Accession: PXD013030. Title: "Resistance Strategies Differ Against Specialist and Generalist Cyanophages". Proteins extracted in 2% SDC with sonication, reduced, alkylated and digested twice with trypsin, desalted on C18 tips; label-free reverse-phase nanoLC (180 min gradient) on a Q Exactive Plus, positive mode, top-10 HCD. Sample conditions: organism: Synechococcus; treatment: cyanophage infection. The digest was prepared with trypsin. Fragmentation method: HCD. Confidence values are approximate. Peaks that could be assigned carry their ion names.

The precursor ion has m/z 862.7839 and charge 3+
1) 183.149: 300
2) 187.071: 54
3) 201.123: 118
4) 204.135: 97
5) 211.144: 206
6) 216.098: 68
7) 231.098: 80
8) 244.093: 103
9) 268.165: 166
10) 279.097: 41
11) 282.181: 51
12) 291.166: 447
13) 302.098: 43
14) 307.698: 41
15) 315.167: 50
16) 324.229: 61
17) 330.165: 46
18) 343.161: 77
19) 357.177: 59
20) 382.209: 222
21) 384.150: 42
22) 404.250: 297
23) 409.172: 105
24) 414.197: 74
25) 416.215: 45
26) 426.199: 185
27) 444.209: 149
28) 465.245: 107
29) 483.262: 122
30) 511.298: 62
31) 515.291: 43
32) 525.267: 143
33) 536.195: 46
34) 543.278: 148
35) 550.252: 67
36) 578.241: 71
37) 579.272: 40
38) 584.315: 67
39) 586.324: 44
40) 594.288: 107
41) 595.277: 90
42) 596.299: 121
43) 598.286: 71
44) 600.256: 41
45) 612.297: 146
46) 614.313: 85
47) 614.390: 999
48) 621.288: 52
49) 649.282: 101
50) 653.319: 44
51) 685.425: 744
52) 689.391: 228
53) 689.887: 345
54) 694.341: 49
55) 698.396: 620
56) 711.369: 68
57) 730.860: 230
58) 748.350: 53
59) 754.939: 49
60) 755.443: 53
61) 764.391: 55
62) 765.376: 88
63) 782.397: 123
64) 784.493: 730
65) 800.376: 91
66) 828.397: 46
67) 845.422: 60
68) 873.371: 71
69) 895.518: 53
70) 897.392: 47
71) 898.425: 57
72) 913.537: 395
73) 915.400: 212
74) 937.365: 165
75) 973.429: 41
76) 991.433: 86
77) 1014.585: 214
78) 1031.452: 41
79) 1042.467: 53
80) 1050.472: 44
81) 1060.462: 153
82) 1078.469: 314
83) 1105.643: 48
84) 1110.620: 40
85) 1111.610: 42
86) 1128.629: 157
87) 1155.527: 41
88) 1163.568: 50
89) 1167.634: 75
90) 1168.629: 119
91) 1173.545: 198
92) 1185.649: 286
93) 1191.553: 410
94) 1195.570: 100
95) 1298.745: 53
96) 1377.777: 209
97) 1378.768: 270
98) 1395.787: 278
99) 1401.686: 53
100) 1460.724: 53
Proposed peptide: no peptide assigned
Neutral mass: 2585.330 Da